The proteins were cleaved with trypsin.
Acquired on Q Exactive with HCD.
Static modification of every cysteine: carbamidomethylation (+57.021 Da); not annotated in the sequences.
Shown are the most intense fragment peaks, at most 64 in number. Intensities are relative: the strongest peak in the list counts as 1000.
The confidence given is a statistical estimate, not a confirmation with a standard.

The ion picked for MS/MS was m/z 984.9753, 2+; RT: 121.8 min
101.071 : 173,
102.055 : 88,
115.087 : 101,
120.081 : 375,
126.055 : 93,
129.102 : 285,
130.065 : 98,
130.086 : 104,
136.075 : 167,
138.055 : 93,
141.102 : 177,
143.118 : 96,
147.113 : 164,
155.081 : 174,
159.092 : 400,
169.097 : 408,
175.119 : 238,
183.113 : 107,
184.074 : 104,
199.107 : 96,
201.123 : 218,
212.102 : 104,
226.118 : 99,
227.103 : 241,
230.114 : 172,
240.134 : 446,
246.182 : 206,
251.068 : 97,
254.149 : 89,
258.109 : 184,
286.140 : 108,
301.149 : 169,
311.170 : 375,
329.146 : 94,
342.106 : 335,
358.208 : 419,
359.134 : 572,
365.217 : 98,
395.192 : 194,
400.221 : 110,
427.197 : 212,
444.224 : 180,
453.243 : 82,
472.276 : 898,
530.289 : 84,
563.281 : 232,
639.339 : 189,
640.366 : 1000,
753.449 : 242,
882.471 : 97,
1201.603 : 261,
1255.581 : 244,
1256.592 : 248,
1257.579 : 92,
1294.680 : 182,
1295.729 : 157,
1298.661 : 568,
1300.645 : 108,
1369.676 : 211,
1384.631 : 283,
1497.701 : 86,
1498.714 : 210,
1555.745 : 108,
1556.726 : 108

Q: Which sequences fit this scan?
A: {"WGDLLEDEEELPAPEVK": "99%"}

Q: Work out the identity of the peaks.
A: 102.06 (immonium E) | 129.10 (y1-18) | 130.09 (y1-17) | 147.11 (y1) | 159.09 (immonium W) | 246.18 (y2) | 286.14 (GDL internal) | 359.13 (b3) | 395.19 (PAPE internal) | 472.28 (y4) | 640.37 (y6) | 753.45 (y7) | 1384.63 (y12)

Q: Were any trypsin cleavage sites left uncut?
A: No, none.